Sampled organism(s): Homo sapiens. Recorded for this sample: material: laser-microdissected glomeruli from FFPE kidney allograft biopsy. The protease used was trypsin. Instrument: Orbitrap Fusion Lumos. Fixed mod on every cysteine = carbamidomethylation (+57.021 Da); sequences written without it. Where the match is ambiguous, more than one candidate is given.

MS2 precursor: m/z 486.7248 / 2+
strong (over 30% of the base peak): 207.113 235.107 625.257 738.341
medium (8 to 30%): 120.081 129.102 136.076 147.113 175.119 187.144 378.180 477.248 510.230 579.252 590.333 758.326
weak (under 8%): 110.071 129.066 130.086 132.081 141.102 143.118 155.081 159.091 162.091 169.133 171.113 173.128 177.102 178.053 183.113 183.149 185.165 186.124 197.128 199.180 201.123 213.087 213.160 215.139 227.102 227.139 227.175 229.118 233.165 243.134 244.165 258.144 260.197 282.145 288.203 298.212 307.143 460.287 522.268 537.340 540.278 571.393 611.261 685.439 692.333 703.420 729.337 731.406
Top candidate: SFLDS[Formyl]GYR (highly likely)
Formula: C43H61N11O15
Calculated monoisotopic mass: 971.4349 Da
Mass error: +0.2 ppm
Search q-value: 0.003
Source protein: Vinculin (VCL, P18206)
Order not fixed by the main ion series: S1-F2, S5-Y7
Fragment matches:
mz,ion
207.113,a(2)
738.341,y(6)
625.257,y(5)
235.107,b(2)
120.081,immonium F
510.230,y(4)
175.119,y(1)
136.076,immonium Y
378.180,y(3)-NH3
201.123,int LD-CO
229.118,int LD